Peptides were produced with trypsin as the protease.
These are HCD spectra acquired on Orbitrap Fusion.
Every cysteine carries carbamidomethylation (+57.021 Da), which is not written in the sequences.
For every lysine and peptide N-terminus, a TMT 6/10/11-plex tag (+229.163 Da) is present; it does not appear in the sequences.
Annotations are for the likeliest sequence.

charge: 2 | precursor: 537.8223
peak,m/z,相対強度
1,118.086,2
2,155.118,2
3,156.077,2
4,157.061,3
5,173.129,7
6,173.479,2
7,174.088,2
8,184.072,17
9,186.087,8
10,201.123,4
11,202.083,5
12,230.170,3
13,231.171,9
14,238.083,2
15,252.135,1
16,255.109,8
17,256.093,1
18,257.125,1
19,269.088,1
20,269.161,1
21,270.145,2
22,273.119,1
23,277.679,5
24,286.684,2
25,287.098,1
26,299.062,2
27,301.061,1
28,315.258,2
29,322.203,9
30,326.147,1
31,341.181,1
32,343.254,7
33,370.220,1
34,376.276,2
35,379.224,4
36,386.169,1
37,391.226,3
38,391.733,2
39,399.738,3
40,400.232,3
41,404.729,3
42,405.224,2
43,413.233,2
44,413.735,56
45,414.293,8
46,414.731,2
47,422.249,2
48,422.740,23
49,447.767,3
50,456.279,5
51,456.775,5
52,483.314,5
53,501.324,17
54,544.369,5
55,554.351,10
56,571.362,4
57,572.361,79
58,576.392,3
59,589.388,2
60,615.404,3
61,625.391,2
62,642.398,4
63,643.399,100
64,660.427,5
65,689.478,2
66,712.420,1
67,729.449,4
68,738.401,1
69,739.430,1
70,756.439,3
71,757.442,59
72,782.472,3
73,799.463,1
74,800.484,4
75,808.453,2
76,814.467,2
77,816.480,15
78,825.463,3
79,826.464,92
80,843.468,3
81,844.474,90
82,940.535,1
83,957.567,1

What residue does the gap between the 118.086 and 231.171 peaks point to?
A residue mass of 113.084, that of leucine or isoleucine (L/I), matches the observed gap of 113.085.

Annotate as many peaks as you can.
118.086: y1
231.171: y2
343.254: b1
414.293: b2
501.324: b3
572.361: b4
643.399: b5
757.442: b6
844.474: b7
957.567: b8
483.314: b3-H2O
554.351: b4-H2O
625.391: b5-H2O
739.430: b6-H2O
826.464: b7-H2O
940.535: b8-NH3
315.258: a1
544.369: a4
615.404: a5
729.449: a6
816.480: a7
173.129: int SI-CO
174.088: int NS-CO
184.072: int NS-H2O
186.087: int AN
201.123: int SI
202.083: int NS
255.109: int ANS-H2O
257.125: int AAN
273.119: int ANS
230.170: tag ion

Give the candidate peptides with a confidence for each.
IASAANSIV
Estimated probability: 99%

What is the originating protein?
Uncharacterized protein (CHLRE_04g211800v5, A8J9W0), residues 132 to 140.